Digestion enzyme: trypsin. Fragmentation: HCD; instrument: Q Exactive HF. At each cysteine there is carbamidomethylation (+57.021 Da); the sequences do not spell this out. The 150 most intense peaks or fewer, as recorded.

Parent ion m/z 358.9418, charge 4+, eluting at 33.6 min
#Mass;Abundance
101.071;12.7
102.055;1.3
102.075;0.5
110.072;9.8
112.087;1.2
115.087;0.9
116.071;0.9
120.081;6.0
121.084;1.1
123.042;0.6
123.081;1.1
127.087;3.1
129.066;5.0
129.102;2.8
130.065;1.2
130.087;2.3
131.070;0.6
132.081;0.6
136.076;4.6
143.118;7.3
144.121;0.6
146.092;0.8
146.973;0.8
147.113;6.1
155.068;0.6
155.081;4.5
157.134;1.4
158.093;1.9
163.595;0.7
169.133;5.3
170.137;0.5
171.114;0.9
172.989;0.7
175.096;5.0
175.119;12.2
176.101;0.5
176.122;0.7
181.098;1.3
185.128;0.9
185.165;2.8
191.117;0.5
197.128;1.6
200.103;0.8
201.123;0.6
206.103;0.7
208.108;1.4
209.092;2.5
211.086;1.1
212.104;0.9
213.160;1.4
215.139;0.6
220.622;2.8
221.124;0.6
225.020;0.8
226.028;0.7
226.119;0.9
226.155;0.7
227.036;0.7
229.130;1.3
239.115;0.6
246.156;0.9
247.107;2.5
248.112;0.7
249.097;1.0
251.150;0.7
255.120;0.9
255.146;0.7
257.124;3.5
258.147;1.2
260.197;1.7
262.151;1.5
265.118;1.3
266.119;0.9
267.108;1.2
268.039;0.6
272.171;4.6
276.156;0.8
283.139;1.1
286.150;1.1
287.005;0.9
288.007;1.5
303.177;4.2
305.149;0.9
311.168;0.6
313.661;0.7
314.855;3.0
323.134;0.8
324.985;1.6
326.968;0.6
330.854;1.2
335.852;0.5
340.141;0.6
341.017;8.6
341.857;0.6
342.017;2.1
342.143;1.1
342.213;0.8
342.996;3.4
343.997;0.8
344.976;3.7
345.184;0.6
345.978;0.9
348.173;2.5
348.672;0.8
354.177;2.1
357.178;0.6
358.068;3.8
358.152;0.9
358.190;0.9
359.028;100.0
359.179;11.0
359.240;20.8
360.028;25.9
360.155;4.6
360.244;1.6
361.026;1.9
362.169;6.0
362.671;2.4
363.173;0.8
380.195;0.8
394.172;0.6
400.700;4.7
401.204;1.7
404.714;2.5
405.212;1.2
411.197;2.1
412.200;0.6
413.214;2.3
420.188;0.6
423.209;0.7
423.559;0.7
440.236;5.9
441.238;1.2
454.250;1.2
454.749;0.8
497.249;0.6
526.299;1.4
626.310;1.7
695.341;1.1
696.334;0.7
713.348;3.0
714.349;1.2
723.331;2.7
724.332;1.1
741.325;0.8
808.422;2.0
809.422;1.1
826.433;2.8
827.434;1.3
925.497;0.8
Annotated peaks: 175.119 = y1 +R, 303.177 = y2 +Q, 440.236 = y3 +H, 220.622 = y3++, 626.310 = y4 +W, 313.661 = y4++, 713.348 = y5 +S, 357.178 = y5++, 826.433 = y6 +L, 925.497 = y7 +V, 129.066 = b2 +GA, 257.124 = b3 +Q, 354.177 = b4 +P, 411.197 = b5 +G, 158.093 = y1-NH3, 286.150 = y2-NH3, 423.209 = y3-NH3, 305.149 = y4-NH3++, 695.341 = y5-H2O, 348.173 = y5-H2O++, 808.422 = y6-H2O, 404.714 = y6-H2O++, 454.250 = y7-H2O++, 239.115 = b3-H2O, 394.172 = b5-NH3, 101.071 = a2, 229.130 = a3, 283.139 = internal QPG, 380.195 = internal QPGP, 110.072 = imm(H), 112.087 = imm(R-NH3), 102.075 = a2 iso1, 176.122 = y1 iso1, 221.124 = y3++ iso1, 348.672 = y5-H2O++ iso1, 405.212 = y6-H2O++ iso1, 412.200 = b5 iso1, 441.238 = y3 iso1, 454.749 = y7-H2O++ iso1, 714.349 = y5 iso1, 809.422 = y6-H2O iso1, 827.434 = y6 iso1
Assignment: GAQPGPVLSWHQR
Confidence: high
Not ruled out: nothing close
Modified residues: none
Cleavages seen: 11 of 12
Source protein: Receptor-like cytoplasmic kinase 1 (CARK1, Q9LUT0)
Residues: 161-173
Taxon: Arabidopsis thaliana
Precursor neutral mass: 1431.738 Da